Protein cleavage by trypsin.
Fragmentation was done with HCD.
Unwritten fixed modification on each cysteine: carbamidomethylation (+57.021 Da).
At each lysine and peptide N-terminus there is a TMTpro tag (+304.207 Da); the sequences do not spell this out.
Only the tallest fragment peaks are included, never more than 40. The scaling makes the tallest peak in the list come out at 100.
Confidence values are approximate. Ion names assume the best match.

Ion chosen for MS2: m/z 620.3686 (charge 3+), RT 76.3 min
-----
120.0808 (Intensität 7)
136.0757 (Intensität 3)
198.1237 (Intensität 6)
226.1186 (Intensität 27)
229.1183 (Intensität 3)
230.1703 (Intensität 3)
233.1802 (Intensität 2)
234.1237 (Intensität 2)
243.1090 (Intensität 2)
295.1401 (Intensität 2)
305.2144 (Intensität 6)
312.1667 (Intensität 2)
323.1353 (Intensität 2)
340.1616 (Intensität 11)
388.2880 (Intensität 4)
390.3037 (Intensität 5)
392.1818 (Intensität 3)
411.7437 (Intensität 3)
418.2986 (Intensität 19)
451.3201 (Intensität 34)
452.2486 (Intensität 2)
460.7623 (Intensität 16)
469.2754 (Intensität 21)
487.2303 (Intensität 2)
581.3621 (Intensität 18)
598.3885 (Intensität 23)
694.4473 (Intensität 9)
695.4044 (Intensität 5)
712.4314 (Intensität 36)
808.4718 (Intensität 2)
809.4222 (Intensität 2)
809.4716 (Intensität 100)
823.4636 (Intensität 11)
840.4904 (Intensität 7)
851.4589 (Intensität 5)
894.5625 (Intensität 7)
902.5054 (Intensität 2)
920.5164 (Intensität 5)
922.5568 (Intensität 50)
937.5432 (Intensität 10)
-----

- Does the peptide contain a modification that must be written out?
  No modifications to list.

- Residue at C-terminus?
  Lysine, i.e. K.

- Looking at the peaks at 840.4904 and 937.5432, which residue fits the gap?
  Subtraction gives 97.0528, which matches the residue mass of proline (P) (97.0528).

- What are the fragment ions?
  451.32: y1+, 598.39: y2+, 712.43: y3+, 840.49: y4+, 937.54: y5+, 469.28: y5++, 418.30: b1+, 581.36: b2+, 694.45: b3+, 809.47: b4+, 922.56: b5+, 695.40: y3-NH3+, 823.46: y4-NH3+, 920.52: y5-NH3+, 460.76: y5-NH3++, 390.30: a1+, 894.56: a5+, 198.12: int PQ-CO, 226.12: int PQ, 229.12: int LD, 243.11: int QN, 340.16: int PQN, 392.18: int YLD, 487.23: int PQNF, 120.08: imm(F), 136.08: imm(Y), 305.21: whole tag

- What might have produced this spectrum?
  * IYLDLPQNFK | firm

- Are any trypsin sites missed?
  No, none.

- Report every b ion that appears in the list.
  b1, b2, b3, b4 and b5.

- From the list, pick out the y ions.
  y1, y2, y3, y4 and y5.

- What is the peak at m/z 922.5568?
  Peak at m/z 922.5568, assigned b5+: the first 5 residues (IYLDL), charge 1+.